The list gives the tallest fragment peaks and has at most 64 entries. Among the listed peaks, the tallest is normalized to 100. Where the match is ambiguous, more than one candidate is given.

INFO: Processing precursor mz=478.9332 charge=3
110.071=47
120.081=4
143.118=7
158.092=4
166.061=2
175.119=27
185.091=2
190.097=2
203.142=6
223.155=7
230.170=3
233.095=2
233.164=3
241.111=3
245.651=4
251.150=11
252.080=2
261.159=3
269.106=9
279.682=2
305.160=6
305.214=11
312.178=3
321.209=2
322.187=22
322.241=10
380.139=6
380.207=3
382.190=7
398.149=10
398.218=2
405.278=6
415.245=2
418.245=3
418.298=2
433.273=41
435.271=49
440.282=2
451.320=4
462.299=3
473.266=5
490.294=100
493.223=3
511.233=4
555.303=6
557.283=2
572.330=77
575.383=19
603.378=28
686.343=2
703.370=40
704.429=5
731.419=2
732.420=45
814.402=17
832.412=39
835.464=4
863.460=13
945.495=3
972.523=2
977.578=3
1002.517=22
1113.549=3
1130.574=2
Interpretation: [+304.2071]-QGIEMHLFR, probability 0.99
Modified residues: a TMTpro tag on the N-terminus
Calculated monoisotopic mass: 1433.7774 Da
Precursor mass error: +0.3 ppm
Matched intensity: 90%
Bonds covered: 8 of 8
Precursor neutral mass: 1433.778 Da
Order not shown by the fragments: none
What each peak is: y1 at 175.12; y2 at 322.19; y3 at 435.27; y4 at 572.33; y5 at 703.37; y6 at 832.41; y7 at 945.50; y8 at 1002.52; b1 at 433.27; b2 at 490.29; b3 at 603.38; b4 at 732.42; b5 at 863.46; y1-NH3 at 158.09; y2-NH3 at 305.16; y3-NH3 at 418.25; y4-NH3 at 555.30; y5-NH3 at 686.34; y6-H2O at 814.40; a1 at 405.28; a2 at 462.30; a3 at 575.38; a4 at 704.43; a5 at 835.46; internal-HL-CO at 223.16; internal-LF-CO at 233.16; internal-MH-CO at 241.11; internal-HL at 251.15; internal-LF at 261.16; internal-MH at 269.11; internal-EMH-H2O at 380.14; internal-MHL at 382.19; internal-EMH at 398.15; internal-HLF at 398.22; internal-IEMH at 511.23; H immonium at 110.07; F immonium at 120.08; whole tag at 305.21

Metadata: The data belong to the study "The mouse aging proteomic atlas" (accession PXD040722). Origin (species): Mus musculus. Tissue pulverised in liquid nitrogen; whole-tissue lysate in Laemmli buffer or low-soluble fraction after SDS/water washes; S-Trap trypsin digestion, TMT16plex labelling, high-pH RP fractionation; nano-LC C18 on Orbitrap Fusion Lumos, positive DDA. Sample details: strain: C57BL/6J; genotype: wild type; mixed in run: ages 6, 15, 24 and 30 months. Proteins were proteolysed with trypsin. Acquisition was done on Orbitrap Fusion Lumos.